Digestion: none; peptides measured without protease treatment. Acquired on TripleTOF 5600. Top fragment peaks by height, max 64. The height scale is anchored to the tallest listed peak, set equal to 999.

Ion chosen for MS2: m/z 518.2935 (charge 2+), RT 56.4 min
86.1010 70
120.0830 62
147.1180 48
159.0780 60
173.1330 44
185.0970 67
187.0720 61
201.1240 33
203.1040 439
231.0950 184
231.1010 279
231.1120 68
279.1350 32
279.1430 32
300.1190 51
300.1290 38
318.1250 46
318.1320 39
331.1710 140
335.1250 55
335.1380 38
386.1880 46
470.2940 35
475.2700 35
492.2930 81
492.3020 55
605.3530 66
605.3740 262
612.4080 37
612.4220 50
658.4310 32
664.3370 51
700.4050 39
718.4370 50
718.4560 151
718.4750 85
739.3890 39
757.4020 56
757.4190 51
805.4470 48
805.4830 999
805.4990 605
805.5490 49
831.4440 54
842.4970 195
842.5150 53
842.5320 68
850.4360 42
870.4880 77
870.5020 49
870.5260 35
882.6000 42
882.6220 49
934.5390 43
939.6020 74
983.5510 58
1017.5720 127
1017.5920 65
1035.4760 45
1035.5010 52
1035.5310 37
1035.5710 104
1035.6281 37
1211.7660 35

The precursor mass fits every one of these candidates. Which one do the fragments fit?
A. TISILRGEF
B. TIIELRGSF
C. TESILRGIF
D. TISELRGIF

Answer: C, TESILRGIF. How many b and y ions match? 2 for A, 2 for B, 10 for C and 6 for D.

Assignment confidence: confident
Peak identities: 492.2930 y(4); 605.3740 y(5); 718.4560 y(6); 805.4990 y(7); 934.5390 y(8); 231.0950 b(2); 318.1320 b(3); 700.4050 b(6); 757.4190 b(7); 870.5020 b(8); 475.2700 y(4)-NH3; 300.1190 b(3)-H2O; 203.1040 a(2); 120.0830 immonium F